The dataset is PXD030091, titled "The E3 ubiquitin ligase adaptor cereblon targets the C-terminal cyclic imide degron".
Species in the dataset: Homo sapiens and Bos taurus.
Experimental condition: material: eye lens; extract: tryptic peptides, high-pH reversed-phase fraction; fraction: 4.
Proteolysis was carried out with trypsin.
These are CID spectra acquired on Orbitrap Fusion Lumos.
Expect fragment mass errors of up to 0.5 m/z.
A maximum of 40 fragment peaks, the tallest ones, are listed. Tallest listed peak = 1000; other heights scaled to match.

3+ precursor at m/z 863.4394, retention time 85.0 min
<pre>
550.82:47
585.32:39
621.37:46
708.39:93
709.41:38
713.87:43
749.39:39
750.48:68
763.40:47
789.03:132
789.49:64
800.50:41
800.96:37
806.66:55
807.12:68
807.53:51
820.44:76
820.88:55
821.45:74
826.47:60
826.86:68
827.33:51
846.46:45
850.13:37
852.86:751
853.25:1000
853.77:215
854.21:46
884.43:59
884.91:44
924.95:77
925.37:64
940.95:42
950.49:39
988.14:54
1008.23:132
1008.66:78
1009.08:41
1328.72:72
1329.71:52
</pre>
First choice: [TMT6plex]-RHEFTAEC[Carbamidomethyl]PS[Dehydrated]VLELGFETVR 20%; else [TMT6plex]-RHE[Dehydrated]FTAEC[Carbamidomethyl]PSVLELGFETVR 10%; else [TMT6plex]-RHEFTAE[Dehydrated]C[Carbamidomethyl]PSVLELGFETVR 5%; else [TMT6plex]-RHEFT[Dehydrated]AEC[Carbamidomethyl]PSVLELGFETVR 5%; else anything else 60%
The peaks do not settle the modification site.
Measured neutral mass: 2587.296 Da
Assignments (first sequence):
<pre>
550.82:47 (b7++)
585.32:39 (unknown)
621.37:46 (unknown)
708.39:93 (y6)
709.41:38 (y6 M+1)
713.87:43 (b10++)
749.39:39 (unknown)
750.48:68 (unknown)
763.40:47 (b11++)
789.03:132 (unknown)
789.49:64 (unknown)
800.50:41 (unknown)
800.96:37 (unknown)
806.66:55 (unknown)
807.12:68 (unknown)
807.53:51 (unknown)
820.44:76 (unknown)
820.88:55 (unknown)
821.45:74 (unknown)
826.47:60 (unknown)
826.86:68 (unknown)
827.33:51 (unknown)
846.46:45 (unknown)
850.13:37 (unknown)
852.86:751 (unknown)
853.25:1000 (unknown)
853.77:215 (unknown)
854.21:46 (unknown)
884.43:59 (b13++)
884.91:44 (unknown)
924.95:77 (unknown)
925.37:64 (unknown)
940.95:42 (b14++)
950.49:39 (y8)
988.14:54 (unknown)
1008.23:132 (unknown)
1008.66:78 (unknown)
1009.08:41 (unknown)
1328.72:72 (y12)
1329.71:52 (y12 M+1)
</pre>